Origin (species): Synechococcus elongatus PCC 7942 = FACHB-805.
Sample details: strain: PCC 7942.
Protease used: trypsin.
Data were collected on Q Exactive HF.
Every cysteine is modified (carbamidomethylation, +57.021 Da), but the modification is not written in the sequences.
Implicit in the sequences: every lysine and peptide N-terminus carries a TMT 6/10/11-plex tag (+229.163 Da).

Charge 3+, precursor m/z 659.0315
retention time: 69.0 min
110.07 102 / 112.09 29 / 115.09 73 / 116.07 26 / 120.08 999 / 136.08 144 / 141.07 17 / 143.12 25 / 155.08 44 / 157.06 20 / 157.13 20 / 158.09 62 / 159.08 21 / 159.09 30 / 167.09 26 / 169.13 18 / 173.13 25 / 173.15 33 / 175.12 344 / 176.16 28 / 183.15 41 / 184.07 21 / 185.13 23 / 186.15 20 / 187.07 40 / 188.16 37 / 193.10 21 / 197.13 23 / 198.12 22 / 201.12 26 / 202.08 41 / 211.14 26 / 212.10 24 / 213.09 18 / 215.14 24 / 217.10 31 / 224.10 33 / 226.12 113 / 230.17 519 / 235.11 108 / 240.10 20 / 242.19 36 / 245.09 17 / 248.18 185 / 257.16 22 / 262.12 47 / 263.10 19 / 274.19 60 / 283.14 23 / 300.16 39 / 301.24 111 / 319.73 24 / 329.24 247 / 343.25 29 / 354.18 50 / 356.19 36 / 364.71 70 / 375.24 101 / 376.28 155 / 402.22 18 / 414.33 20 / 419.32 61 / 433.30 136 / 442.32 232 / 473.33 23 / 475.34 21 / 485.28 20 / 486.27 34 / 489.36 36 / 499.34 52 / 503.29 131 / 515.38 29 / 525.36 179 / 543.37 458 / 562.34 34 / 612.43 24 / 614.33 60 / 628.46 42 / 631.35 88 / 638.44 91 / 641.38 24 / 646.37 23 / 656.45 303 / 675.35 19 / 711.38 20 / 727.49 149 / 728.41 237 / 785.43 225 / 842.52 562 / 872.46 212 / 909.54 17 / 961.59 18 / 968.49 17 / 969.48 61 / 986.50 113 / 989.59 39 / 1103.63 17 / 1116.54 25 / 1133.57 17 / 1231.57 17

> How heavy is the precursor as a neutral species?
The value is 1974.073 Da, the product of (m/z − 1.00728) and 3.

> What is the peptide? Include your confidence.
VLTLADFNSGPQQTVR (secure, 99%)

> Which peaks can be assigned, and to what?
112.09 R-17 immonium, 120.08 F immonium, 155.08 GP internal, 157.13 LA-28 internal, 158.09 y1-17, 159.08 AD-28 internal, 173.13 TV-28 internal, 175.12 y1, 184.07 NS-18 internal, 185.13 LA internal, 187.07 AD internal, 197.13 LT-18 internal, 198.12 PQ-28 internal, 201.12 TV internal, 202.08 NS internal, 215.14 LT internal, 226.12 PQ internal, 230.17 whole tag, 235.11 DF-28 internal, 257.16 y2-17, 262.12 FN internal, 263.10 DF internal, 274.19 y2, 283.14 GPQ internal, 300.16 LAD internal, 301.24 a1, 329.24 b1, 354.18 PQQ internal, 356.19 y6-17(2+), 364.71 y6(2+), 375.24 y3, 414.33 a2, 442.32 b2, 485.28 y4-18, 486.27 y4-17, 503.29 y4, 515.38 a3, 525.36 b3-18, 543.37 b3, 614.33 y5-17, 628.46 a4, 631.35 y5, 638.44 b4-18, 656.45 b4, 711.38 y6-17, 727.49 b5, 728.41 y6, 785.43 y7, 842.52 b6, 872.46 y8, 961.59 a7, 968.49 y9-18, 969.48 y9-17, 986.50 y9, 989.59 b7, 1103.63 b8, 1116.54 y10-17, 1133.57 y10, 1231.57 y11-17

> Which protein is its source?
Bifunctional purine biosynthesis protein PurH (purH, Q31R91), residues 352 to 367 (not unique: other genes encoding it, 1).

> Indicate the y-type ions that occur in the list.
y1, y2, y3, y4, y5, y6, y7, y8, y9 and y10.

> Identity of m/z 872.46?
The ion y8 gives the peak at m/z 872.46; it corresponds to the last 8 residues (SGPQQTVR), charge 1+.

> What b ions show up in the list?
b1, b2, b3, b4, b5, b6, b7 and b8.